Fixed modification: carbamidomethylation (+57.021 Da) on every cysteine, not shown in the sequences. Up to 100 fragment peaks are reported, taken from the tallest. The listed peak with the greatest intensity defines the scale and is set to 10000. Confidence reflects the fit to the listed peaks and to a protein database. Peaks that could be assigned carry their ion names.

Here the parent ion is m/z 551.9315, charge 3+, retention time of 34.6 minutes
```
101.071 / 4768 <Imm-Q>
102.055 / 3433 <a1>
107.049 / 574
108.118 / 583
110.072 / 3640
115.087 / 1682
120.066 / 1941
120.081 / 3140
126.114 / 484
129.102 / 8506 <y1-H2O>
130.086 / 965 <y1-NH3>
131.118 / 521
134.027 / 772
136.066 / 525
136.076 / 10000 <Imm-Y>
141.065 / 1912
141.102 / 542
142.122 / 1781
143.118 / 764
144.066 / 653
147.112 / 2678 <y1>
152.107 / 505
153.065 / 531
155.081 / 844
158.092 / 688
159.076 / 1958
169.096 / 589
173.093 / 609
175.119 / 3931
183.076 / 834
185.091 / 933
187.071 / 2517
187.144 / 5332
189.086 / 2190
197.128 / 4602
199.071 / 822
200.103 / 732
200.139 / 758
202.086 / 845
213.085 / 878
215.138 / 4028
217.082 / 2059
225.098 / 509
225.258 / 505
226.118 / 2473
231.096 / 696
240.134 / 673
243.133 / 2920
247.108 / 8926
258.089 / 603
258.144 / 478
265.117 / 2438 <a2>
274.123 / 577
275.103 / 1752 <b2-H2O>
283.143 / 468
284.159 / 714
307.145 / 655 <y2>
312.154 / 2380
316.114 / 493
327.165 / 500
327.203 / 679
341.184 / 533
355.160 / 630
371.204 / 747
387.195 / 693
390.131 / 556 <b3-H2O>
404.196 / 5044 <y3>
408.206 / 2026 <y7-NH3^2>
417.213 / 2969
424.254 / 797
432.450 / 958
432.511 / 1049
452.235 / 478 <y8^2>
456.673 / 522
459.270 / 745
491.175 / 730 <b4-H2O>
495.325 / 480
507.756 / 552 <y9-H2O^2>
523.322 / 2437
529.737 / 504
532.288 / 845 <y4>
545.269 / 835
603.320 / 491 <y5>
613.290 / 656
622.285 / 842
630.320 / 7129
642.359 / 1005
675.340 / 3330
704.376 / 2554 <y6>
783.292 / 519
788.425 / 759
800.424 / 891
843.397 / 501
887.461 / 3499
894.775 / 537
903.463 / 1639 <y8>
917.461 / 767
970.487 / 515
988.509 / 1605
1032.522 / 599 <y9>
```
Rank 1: EYDTLEAQTAKPCK (99%)
Chemical formula: C70H112N18O26S | Calculated mass: 1652.7716 Da | Intensity explained: 30% | Bond coverage: 8 of 13 | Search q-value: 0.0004 | Source protein: Ceramide synthase 1 (Cers1, P27545) | Location: 322-335 | Species: Mus musculus | Measured neutral mass: 1652.773 Da | Residues the ladder does not order: E1-L5, A7-Q8

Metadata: The sample analysed here came from Mus musculus. Sample conditions: strain: C57BL/6J; material: hippocampus; time: 7 days after status epilepticus induction. Cleaved with trypsin. The mass spectrometer used for acquisition was Q Exactive.